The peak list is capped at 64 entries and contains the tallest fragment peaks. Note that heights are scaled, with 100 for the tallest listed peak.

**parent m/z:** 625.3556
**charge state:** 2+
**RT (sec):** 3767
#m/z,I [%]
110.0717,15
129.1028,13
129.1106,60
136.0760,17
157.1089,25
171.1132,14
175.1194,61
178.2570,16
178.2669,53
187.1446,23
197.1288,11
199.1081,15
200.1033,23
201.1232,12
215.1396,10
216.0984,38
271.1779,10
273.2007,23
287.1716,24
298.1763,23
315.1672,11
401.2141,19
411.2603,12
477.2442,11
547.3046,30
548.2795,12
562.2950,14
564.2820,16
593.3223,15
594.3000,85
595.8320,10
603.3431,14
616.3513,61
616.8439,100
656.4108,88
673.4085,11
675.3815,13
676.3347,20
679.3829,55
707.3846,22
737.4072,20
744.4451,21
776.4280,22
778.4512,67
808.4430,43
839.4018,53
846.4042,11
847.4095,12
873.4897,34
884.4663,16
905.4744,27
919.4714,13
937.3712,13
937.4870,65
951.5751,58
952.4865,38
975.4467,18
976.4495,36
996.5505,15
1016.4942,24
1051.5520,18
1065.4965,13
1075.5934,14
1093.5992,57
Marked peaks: 157.1089 = y1-H2O+ | 175.1194 = y1+ | 547.3046 = y10++ | 594.3000 = b5+ | 616.3513 = p-H2O++ | 616.8439 = p-NH3++ | 656.4108 = y6+ | 707.3846 = b6+ | 996.5505 = y9+ | 1075.5934 = b10+ | 1093.5992 = y10+
Putative peptide: RPPQDIPTIGR - secure, 99%
Elemental formula: C54H92N18O16
Precursor error: +2.2 ppm
Protein match: Glyoxalase protein (RHE_CH01178, Q2KB03)
Residues: 98-108
Taxon: Rhizobium etli
Observed mass: 1248.697 Da
Residues whose order the peaks leave open: P3-D5, P7-G10

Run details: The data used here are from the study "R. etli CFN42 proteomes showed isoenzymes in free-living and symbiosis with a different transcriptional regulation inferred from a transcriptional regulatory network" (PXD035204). The biological source of the sample is Rhizobium etli CFN 42. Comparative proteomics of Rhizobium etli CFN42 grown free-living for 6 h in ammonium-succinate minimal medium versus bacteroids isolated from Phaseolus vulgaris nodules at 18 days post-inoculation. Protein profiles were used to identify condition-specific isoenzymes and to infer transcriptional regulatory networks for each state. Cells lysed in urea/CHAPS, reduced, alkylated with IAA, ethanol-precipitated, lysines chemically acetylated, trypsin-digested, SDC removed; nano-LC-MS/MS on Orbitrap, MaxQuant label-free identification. Experimental condition: strain: CFN42; material: free-living cells; setting: free-living culture; time: 6 h growth; medium: minimal medium with ammonium chloride and succinate. Proteins were proteolysed with trypsin. The mass spectrometer used was LTQ, with HCD as the fragmentation method.